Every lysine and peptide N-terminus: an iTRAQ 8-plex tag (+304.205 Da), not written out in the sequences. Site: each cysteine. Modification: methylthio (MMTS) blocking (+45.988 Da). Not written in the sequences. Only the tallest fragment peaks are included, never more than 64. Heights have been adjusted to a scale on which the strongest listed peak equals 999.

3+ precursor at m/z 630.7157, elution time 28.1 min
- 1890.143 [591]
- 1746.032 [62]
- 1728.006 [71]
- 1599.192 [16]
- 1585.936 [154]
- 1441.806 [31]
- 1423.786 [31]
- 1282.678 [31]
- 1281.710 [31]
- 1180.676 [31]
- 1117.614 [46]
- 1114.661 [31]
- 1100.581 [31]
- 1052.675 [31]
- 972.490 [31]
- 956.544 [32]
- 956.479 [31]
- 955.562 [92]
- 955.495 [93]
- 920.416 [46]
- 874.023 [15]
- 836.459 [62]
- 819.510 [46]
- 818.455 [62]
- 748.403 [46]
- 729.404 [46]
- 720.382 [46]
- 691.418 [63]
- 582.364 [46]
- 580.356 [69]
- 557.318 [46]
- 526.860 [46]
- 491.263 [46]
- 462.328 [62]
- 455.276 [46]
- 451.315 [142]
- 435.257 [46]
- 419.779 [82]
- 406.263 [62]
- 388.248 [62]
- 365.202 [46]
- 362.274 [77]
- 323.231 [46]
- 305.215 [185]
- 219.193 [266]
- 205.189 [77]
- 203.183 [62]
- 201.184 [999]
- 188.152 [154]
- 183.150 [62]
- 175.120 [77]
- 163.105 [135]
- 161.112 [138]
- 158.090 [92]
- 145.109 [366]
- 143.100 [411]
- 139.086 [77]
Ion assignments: y1 at 451.315, y2 at 580.356, b1 at 406.263, b2^2 at 419.779, b4 at 1052.675, b4^2 at 526.860, b5-H2O^2 at 582.364
Peptide call: TKLTEEEK, good
Monoisotopic mass: 1889.1238 Da
Cleavages seen: 5 of 7
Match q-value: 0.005
Protein match: Alpha-S2-casein (CSN1S2, P02663)
Protein positions: 166-173
Taxon: Bos taurus

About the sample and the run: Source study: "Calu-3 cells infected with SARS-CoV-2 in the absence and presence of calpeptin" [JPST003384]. The sample was taken from Homo sapiens. Sample details: strain: Calu-3; material: cells. Proteolytic enzyme: trypsin. The measurements were made on TripleTOF 5600.